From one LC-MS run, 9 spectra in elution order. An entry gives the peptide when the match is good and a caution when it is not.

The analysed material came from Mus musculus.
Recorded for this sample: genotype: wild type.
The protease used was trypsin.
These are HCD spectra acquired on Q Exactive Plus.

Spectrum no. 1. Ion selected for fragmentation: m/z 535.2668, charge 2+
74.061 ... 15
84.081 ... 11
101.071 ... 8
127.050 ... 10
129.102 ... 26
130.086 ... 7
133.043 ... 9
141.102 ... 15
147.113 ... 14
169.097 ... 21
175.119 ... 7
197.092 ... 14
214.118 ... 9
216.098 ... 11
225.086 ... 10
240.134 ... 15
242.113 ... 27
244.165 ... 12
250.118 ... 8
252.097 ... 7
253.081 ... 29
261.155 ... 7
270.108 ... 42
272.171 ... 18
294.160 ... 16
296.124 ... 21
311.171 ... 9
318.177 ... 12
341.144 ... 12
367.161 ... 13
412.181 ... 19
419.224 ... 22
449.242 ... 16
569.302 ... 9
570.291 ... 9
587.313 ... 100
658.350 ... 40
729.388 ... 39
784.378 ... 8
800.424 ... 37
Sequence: (+57.02)-DPAAAPATGNK
How sure: moderate
Alternative assignments: D(+57.02)PAAAPATGNK [very low]
What each peak is under the best match:
m/z 74.061: immonium T
m/z 84.081: immonium K-NH3
m/z 129.102: y1-H2O
m/z 130.086: y1-NH3
m/z 141.102: int PA-CO
m/z 147.113: y1
m/z 169.097: int PA
m/z 214.118: int AAA
m/z 240.134: int PAA
m/z 242.113: a2
m/z 252.097: b2-H2O
m/z 261.155: y2
m/z 270.108: b2
m/z 294.160: y6^2+
m/z 311.171: int PAAA
m/z 318.177: y3
m/z 341.144: b3
m/z 412.181: b4
m/z 419.224: y4
m/z 449.242: y10^2+
m/z 569.302: y6-H2O
m/z 570.291: y6-NH3
m/z 587.313: y6
m/z 658.350: y7
m/z 729.388: y8
m/z 800.424: y9

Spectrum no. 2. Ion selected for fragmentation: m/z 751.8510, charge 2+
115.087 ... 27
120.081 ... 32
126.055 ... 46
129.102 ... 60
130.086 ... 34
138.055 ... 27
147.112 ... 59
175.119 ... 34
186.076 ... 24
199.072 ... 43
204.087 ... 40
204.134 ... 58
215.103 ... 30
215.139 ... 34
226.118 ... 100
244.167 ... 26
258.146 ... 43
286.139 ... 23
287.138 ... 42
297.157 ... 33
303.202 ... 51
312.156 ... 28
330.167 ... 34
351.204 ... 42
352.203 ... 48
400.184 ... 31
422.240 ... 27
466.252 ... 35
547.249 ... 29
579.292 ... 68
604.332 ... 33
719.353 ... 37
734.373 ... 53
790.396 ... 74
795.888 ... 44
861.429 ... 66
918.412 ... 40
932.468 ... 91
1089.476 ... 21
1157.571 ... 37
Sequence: ESEPQAAADATE(+57.02)VK
How sure: low
Alternative assignments: ESEPQAAADATEVK(+57.02) [very low]
What each peak is under the best match:
m/z 129.102: y1-H2O
m/z 130.086: y1-NH3
m/z 147.112: y1
m/z 199.072: b2-H2O
m/z 297.157: int PQA
m/z 579.292: y11^2+
m/z 604.332: y5
m/z 719.353: y6
m/z 790.396: y7
m/z 861.429: y8
m/z 932.468: y9
m/z 1157.571: y11

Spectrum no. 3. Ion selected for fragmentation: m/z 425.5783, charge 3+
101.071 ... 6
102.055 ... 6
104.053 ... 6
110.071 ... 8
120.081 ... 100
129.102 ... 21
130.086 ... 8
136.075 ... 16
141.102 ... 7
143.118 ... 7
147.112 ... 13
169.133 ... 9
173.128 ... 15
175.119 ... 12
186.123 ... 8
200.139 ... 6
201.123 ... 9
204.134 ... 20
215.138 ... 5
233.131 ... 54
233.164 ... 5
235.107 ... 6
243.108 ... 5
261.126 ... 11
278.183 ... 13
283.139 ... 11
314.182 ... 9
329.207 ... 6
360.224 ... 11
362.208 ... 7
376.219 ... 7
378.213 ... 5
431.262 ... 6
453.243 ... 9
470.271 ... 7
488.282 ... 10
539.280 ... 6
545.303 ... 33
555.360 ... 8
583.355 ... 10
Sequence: (+57.02)-GGKIGLFGGAGVGK
How sure: low
Alternative assignments: GGK(+57.02)IGLFGGAGVGK [very low]
What each peak is under the best match:
m/z 120.081: immonium F
m/z 129.102: y1-H2O
m/z 130.086: y1-NH3
m/z 147.112: y1
m/z 186.123: y2-H2O
m/z 204.134: y2
m/z 243.108: int GGAG
m/z 283.139: b3-NH3
m/z 360.224: y4
m/z 431.262: y5
m/z 453.243: b5-NH3
m/z 470.271: b5
m/z 488.282: y6
m/z 545.303: y7
m/z 555.360: a6
m/z 583.355: b6

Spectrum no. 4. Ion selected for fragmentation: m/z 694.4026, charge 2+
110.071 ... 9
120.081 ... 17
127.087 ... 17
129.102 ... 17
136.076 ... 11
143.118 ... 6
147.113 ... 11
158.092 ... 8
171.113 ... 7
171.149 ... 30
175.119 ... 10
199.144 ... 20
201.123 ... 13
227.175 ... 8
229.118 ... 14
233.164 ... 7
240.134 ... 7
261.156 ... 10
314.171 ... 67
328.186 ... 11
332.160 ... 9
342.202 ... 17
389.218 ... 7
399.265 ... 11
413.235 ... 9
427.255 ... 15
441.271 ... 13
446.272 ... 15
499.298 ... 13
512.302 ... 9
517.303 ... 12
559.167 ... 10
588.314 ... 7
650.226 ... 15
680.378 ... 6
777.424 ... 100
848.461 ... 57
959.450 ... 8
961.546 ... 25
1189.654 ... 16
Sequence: VVDLLAPYAK(+57.02)GGK
How sure: moderate
Alternative assignments: none
What each peak is:
m/z 129.102: y1-H2O
m/z 136.076: immonium Y
m/z 147.113: y1
m/z 171.149: a2
m/z 199.144: b2
m/z 201.123: int DL-CO
m/z 227.175: int LL
m/z 229.118: int DL
m/z 261.156: y3
m/z 314.171: b3
m/z 328.186: int VDL
m/z 332.160: int APY
m/z 342.202: int DLL
m/z 389.218: y7^2+
m/z 427.255: b4
m/z 441.271: int VDLL
m/z 446.272: y4
m/z 680.378: y6
m/z 777.424: y7
m/z 848.461: y8
m/z 961.546: y9
m/z 1189.654: y11

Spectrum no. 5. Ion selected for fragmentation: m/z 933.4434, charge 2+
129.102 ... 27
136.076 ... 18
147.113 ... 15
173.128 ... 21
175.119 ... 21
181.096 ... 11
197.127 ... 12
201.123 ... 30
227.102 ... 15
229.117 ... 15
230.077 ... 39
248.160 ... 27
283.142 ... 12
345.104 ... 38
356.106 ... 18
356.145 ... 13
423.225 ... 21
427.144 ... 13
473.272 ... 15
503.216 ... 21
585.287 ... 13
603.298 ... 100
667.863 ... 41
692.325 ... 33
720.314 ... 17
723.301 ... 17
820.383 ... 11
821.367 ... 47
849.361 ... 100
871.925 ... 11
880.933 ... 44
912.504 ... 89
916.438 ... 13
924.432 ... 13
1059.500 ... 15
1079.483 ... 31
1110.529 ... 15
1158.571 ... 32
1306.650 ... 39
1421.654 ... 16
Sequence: DLLTENVPYC(+57.02)DAPTQK via the M+2 peak
How sure: moderate
Alternative assignments: none
What each peak is:
m/z 129.102: y1-H2O
m/z 136.076: immonium Y
m/z 147.113: y1
m/z 201.123: a2
m/z 229.117: b2
m/z 473.272: y4
m/z 1079.483: y9

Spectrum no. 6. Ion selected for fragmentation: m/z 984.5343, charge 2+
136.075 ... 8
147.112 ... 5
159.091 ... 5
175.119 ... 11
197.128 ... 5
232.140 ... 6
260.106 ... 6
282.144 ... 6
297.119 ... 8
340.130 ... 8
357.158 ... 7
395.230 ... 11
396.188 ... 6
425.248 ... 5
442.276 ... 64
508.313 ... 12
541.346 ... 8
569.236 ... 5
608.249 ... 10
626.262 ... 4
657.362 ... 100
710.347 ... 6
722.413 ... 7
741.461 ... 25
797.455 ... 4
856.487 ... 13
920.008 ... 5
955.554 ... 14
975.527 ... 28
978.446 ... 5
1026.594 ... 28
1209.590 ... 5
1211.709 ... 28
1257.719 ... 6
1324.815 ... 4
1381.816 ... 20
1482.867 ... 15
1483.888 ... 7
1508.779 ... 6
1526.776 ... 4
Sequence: EPMQTGIK(+57.02)AVDSLVPIGR
How sure: low
Alternative assignments: EPMQTGLK(+57.02)AVDSLVPIGR [low]
What each peak is under the best match:
m/z 175.119: y1
m/z 197.128: int VP
m/z 232.140: y2
m/z 260.106: int MQ
m/z 340.130: b3-H2O
m/z 357.158: int PMQ
m/z 425.248: y4-NH3
m/z 442.276: y4
m/z 541.346: y5
m/z 569.236: b5-H2O
m/z 626.262: b6-H2O
m/z 741.461: y7
m/z 797.455: y15-NH3^2+
m/z 856.487: y8
m/z 920.008: y17^2+
m/z 955.554: y9
m/z 975.527: parent-H2O^2+
m/z 1026.594: y10
m/z 1209.590: b11-H2O
m/z 1211.709: y11
m/z 1381.816: y13
m/z 1482.867: y14
m/z 1508.779: b14-H2O
m/z 1526.776: b14

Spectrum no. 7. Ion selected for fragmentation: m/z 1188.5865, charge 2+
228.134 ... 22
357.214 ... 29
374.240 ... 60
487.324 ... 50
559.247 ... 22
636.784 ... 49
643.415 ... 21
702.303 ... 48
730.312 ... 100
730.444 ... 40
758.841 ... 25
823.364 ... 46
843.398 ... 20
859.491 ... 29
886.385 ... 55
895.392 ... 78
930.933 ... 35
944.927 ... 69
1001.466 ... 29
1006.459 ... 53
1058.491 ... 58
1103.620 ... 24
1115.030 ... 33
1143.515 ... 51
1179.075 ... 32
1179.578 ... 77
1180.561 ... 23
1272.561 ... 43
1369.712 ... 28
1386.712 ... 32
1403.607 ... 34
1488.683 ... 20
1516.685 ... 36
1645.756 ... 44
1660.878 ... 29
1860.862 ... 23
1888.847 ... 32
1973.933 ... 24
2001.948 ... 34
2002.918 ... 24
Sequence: unassigned

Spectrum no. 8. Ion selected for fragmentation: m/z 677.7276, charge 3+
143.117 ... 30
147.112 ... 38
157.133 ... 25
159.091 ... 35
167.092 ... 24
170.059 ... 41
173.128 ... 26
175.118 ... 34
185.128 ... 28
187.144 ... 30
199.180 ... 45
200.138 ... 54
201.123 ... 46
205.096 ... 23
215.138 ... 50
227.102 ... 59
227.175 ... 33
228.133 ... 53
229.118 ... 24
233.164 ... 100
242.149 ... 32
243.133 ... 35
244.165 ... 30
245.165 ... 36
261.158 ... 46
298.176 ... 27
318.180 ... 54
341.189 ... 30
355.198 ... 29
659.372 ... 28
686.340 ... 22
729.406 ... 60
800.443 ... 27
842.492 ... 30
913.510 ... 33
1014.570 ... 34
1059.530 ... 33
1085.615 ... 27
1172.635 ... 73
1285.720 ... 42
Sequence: LFGLTTILSATALGFLAH(+57.02)K
How sure: high
Alternative assignments: none
Intensity explained: 37%
Bond coverage: 10 of 18
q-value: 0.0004
What each peak is:
m/z 147.112: y1
m/z 233.164: a2
m/z 242.149: int ALG
m/z 261.158: b2
m/z 318.180: b3
m/z 341.189: y2
m/z 729.406: y6
m/z 842.492: y7
m/z 1014.570: y9
m/z 1085.615: y10
m/z 1172.635: y11
m/z 1285.720: y12

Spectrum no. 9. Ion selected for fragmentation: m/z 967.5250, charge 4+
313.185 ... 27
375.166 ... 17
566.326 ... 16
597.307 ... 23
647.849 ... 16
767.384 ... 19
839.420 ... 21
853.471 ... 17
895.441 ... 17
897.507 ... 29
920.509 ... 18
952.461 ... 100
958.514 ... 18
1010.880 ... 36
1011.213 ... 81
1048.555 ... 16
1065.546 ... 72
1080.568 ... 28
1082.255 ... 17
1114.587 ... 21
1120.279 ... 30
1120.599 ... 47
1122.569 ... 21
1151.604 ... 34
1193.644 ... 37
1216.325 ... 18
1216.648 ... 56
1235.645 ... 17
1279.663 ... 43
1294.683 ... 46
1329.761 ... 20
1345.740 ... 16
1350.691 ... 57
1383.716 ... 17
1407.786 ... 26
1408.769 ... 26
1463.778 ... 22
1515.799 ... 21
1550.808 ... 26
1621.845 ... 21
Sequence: AFSSLNTLPEDLRPIVPLFC(+57.02)SVLTKLGC(+57.02)GILNYR via the M+3 peak
How sure: high
Alternative assignments: AFSSLN(+0.98)TLPEDLRPIVPLFC(+57.02)SVLTKLGC(+57.02)GILNYR via the M+2 peak [very low]
Intensity explained: 44%
Bond coverage: 10 of 33
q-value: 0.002
What each peak is under the best match:
m/z 375.166: b4-H2O
m/z 647.849: y11^2+
m/z 895.441: y7
m/z 952.461: y8
m/z 1010.880: y26^3+
m/z 1011.213: y26^3+ isotope
m/z 1048.555: y27^3+
m/z 1065.546: y9
m/z 1082.255: y28^3+
m/z 1120.279: y29^3+
m/z 1193.644: y10
m/z 1294.683: y11
m/z 1407.786: y12
m/z 1515.799: y26^2+